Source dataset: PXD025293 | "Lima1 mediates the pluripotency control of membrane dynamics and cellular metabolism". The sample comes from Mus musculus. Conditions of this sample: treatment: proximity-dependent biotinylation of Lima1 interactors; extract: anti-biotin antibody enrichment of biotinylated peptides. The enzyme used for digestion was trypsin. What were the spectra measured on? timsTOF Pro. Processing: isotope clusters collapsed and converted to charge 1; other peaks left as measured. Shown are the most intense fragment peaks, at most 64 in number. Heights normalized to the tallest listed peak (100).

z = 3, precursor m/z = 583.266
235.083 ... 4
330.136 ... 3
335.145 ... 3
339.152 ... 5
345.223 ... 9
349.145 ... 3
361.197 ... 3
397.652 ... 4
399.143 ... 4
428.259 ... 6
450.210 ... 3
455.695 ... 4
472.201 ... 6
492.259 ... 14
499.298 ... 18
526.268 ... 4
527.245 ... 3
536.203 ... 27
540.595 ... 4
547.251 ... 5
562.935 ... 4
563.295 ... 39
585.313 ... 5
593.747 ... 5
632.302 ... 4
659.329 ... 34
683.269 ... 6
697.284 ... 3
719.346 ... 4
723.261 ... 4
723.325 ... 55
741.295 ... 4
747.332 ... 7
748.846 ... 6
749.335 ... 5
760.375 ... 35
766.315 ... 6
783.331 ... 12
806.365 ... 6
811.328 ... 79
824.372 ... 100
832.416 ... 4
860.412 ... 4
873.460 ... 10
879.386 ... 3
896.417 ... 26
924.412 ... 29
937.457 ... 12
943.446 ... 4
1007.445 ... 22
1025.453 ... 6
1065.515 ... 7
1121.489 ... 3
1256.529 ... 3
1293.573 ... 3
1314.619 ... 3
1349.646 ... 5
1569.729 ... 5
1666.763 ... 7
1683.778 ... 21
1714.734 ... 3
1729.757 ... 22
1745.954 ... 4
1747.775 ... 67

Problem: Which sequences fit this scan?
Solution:
1) NHM[Oxidation]HFGAITC[Carbamidomethyl]AM[Oxidation]GIR [99%]

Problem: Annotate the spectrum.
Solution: 235.083 b2-NH3, 335.145 b3-CH4SO, 345.223 y3, 397.652 b7-NH3 2+, 399.143 b3, 428.259 y4-CH4SO, 472.201 b4-CH4SO, 492.259 y4, 499.298 y5-CH4SO, 536.203 b4, 563.295 y5, 659.329 y6-CH4SO, 683.269 b5, 723.261 b6-NH3, 723.325 y6, 747.332 b7-CH4SO, 748.846 y13 2+, 760.375 y7-CH4SO, 783.331 a7, 806.365 y7-H2O, 811.328 b7, 824.372 y7, 860.412 b8-CH4SO, 873.460 y8-CH4SO, 896.417 a8, 924.412 b8, 937.457 y8, 1007.445 b9-H2O, 1025.453 b9, 1065.515 y10, 1121.489 b10-CH4SO, 1256.529 b11, 1349.646 y12, 1569.729 y14-CH4SO, 1747.775 parent